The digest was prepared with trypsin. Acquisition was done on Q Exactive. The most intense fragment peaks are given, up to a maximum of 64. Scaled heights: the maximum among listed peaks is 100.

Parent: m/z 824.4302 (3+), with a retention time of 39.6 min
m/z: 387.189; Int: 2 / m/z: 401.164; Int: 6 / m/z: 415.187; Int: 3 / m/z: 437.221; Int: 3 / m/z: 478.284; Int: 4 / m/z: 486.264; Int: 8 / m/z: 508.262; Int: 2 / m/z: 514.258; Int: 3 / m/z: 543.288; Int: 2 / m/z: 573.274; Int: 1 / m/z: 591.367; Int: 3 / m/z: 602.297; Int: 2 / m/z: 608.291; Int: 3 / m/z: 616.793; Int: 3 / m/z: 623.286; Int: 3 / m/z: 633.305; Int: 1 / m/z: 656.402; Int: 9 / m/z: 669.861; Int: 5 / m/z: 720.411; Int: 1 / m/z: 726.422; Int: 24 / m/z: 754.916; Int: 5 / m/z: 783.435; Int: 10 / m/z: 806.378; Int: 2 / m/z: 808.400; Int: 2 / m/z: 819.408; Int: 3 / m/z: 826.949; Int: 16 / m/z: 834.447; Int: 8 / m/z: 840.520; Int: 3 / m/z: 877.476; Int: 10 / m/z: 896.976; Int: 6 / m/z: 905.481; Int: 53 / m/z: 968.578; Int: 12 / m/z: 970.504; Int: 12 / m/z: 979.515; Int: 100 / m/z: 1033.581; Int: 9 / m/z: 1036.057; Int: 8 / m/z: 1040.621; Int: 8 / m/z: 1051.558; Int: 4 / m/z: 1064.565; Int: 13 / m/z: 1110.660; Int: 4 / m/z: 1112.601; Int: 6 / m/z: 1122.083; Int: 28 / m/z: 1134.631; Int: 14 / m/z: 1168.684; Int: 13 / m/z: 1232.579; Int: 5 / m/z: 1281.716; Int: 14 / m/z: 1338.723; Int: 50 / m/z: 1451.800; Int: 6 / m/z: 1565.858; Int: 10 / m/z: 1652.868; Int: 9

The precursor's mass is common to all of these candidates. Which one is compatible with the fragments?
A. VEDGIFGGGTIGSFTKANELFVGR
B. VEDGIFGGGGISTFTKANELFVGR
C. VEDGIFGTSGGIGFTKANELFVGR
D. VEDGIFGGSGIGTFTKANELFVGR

Result: C, VEDGIFGTSGGIGFTKANELFVGR.

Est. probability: 99%
Peaks accounted for:
- 478.284: y4
- 591.367: y5
- 720.411: y6
- 834.447: y7
- 905.481: y8
- 1033.581: y9
- 1134.631: y10
- 1281.716: y11
- 1338.723: y12
- 669.861: y12++
- 1451.800: y13
- 754.916: y14++
- 1565.858: y15
- 783.435: y15++
- 1652.868: y16
- 826.949: y16++
- 877.476: y17++
- 979.515: y19++
- 1036.057: y20++
- 1064.565: y21++
- 1122.083: y22++
- 401.164: b4
- 514.258: b5
- 819.408: b17++
- 896.976: y18-H2O++
- 970.504: y19-H2O++
- 415.187: internal EDGI
Probable co-eluting peptide: FAM(+15.99)LGAAGAIAPEILGK, 2+, precursor 823.46. Ions: y6 656.402, y8 840.520, y10 968.578, y12 1110.660